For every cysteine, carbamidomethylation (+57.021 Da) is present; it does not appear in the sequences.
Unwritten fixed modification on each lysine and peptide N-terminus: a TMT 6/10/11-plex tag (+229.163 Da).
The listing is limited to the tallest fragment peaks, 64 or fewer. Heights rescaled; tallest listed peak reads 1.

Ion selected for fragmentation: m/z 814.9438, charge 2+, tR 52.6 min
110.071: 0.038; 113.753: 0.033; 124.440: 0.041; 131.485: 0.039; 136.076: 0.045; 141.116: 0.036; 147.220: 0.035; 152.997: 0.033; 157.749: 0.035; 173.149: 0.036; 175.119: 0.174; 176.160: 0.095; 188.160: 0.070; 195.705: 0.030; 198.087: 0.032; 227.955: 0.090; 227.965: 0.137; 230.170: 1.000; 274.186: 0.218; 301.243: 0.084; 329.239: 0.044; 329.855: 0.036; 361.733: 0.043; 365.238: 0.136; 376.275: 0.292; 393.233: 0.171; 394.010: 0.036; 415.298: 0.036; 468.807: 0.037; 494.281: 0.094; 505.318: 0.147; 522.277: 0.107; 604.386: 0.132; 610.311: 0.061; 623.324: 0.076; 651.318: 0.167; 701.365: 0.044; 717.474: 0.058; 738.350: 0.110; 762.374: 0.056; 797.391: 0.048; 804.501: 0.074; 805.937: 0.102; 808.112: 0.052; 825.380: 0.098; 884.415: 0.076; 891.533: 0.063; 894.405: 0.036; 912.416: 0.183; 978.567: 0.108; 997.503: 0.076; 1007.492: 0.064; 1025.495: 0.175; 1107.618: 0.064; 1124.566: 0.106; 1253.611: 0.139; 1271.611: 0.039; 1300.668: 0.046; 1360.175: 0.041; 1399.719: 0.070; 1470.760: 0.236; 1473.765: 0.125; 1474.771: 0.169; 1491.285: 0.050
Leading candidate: YEESSSLVEK
Match probability: 99%
Close rivals: n/a
Mods: only the fixed ones
Chemical formula: C66[13C]8H119N13[15N]2O25
Calculated mass: 1627.8711 Da
Precursor mass error: +1.2 ppm
Bonds covered: 9 of 9
Organism: Drosophila melanogaster
Measured neutral mass: 1627.873 Da
Stretches of unproven order: none
Interpreted peaks:
Imm-Y 136.076
cleaved tag 230.170
a1 365.238
y1 376.275
b1 393.233
a2 494.281
y2 505.318
b2 522.277
y3 604.386
y9-NH3^2 610.311
a3 623.324
b3 651.318
y4 717.474
b4 738.350
a5 797.391
y5 804.501
precursor-H2O^2 805.937
b5 825.380
a6 884.415
y6 891.533
b6-H2O 894.405
b6 912.416
y7 978.567
a7 997.503
b7-H2O 1007.492
b7 1025.495
y8 1107.618
b8 1124.566
b9 1253.611

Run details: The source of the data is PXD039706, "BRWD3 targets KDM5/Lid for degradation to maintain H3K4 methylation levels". Species of origin: Drosophila melanogaster. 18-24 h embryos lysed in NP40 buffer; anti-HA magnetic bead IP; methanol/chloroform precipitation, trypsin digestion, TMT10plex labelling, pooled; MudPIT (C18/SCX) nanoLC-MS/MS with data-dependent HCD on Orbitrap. The sample: material: embryos; time: 18-24 h after egg laying; extract: anti-HA immunoprecipitation; mixed conditions: BRWD3-HA IP and Oregon-R control IP, 3 replicates each. Protein digestion was performed with trypsin. How were the spectra acquired? On Orbitrap Fusion, using HCD.